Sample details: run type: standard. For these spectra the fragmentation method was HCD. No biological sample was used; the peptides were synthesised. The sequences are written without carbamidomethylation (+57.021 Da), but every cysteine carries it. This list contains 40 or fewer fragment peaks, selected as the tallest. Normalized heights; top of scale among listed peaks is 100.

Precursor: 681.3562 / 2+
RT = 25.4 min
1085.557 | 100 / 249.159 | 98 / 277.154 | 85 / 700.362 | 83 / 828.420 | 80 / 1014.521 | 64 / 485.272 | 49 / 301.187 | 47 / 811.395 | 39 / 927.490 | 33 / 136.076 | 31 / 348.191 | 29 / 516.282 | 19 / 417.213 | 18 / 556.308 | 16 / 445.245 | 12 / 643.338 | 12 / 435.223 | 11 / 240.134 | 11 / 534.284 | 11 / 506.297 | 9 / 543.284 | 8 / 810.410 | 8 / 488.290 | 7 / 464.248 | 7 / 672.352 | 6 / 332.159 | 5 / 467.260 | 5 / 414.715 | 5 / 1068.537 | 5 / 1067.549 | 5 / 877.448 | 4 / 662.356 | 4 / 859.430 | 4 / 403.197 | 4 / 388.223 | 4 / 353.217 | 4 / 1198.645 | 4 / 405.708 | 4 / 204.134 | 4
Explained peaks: {"136.076": "Imm-Y", "204.134": "y2", "249.159": "a2", "277.154": "b2", "301.187": "y3", "348.191": "b3", "388.223": "y4", "405.708": "y9-H2O++", "414.715": "y9++", "417.213": "b4-H2O", "435.223": "b4", "464.248": "y10++", "467.260": "y5-H2O", "485.272": "y5", "516.282": "b5-H2O", "543.284": "y12++", "556.308": "y6", "643.338": "y7", "662.356": "b6", "672.352": "parent-H2O++", "700.362": "y8", "810.410": "y9-H2O", "811.395": "y9-NH3", "828.420": "y9", "859.430": "b9-H2O", "877.448": "b9", "927.490": "y10", "1014.521": "y11", "1067.549": "y12-H2O", "1068.537": "y12-NH3", "1085.557": "y12", "1198.645": "y13"}
Proposed sequence: YLASVQGSAPSPGK, probability 0.99
Modifications: none | Precursor error: -0.6 ppm | Explained intensity: 93% | Backbone bonds with an ion: 12 of 13 | Neutral mass: 1360.698 Da